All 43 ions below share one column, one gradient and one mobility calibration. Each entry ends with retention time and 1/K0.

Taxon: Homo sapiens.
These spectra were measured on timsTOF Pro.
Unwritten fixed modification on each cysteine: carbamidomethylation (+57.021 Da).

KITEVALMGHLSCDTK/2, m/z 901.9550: 44.5 min, 1/K0 1.121
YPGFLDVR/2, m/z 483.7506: 57.6 min, 1/K0 0.822
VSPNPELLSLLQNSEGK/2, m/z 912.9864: 78.0 min, 1/K0 1.127
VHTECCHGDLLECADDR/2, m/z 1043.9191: 30.8 min, 1/K0 1.164
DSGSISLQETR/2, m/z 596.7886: 33.6 min, 1/K0 0.910
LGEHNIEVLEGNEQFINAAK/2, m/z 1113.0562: 62.6 min, 1/K0 1.264
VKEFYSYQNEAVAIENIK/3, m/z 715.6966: 61.3 min, 1/K0 0.977
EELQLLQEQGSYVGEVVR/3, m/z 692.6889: 75.1 min, 1/K0 0.946
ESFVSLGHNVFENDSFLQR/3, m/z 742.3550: 77.5 min, 1/K0 0.911
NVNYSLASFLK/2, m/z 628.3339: 72.6 min, 1/K0 0.923
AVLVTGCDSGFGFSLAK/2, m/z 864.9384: 74.7 min, 1/K0 1.139
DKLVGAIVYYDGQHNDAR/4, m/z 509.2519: 47.7 min, 1/K0 0.805
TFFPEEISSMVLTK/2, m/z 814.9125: 89.0 min, 1/K0 1.054
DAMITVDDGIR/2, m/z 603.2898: 53.4 min, 1/K0 0.945
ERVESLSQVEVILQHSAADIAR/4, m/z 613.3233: 79.2 min, 1/K0 0.852
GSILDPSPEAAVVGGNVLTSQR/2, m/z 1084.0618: 74.5 min, 1/K0 1.200
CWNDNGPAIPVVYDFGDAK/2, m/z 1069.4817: 82.2 min, 1/K0 1.199
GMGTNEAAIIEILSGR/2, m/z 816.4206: 88.5 min, 1/K0 1.035
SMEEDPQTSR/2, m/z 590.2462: 18.2 min, 1/K0 0.884
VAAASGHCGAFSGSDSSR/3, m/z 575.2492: 20.3 min, 1/K0 0.870
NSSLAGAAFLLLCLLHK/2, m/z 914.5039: 105.6 min, 1/K0 1.214
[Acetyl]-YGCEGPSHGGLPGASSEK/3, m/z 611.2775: 29.9 min, 1/K0 0.852
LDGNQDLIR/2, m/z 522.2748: 35.0 min, 1/K0 0.857
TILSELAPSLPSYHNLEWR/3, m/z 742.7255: 87.5 min, 1/K0 0.912
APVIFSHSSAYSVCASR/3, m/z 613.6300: 45.3 min, 1/K0 0.880
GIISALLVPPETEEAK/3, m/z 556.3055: 78.9 min, 1/K0 0.795
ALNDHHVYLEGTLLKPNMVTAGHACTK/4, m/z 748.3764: 50.6 min, 1/K0 1.009
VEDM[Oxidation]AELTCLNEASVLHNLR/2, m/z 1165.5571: 68.5 min, 1/K0 1.298
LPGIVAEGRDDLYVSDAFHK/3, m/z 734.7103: 62.9 min, 1/K0 0.965
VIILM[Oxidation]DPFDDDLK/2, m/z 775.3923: 82.3 min, 1/K0 1.062
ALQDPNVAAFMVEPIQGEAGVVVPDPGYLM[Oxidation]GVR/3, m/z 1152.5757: 101.9 min, 1/K0 1.092
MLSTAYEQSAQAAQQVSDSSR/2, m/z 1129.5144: 50.2 min, 1/K0 1.204
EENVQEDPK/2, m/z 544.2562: 30.3 min, 1/K0 0.870
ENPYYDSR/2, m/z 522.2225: 22.1 min, 1/K0 0.834
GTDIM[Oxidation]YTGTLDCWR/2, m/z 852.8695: 60.5 min, 1/K0 1.064
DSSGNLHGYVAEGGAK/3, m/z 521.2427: 28.6 min, 1/K0 0.805
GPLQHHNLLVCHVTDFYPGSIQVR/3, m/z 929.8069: 63.4 min, 1/K0 1.018
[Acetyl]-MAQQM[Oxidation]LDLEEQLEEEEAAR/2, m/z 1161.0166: 64.1 min, 1/K0 1.229
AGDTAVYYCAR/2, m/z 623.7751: 31.0 min, 1/K0 0.918
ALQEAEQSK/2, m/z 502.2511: 7.8 min, 1/K0 0.828
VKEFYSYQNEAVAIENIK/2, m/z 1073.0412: 61.4 min, 1/K0 1.200
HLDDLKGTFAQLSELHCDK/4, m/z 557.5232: 59.1 min, 1/K0 0.898
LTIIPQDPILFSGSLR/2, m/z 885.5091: 93.6 min, 1/K0 1.102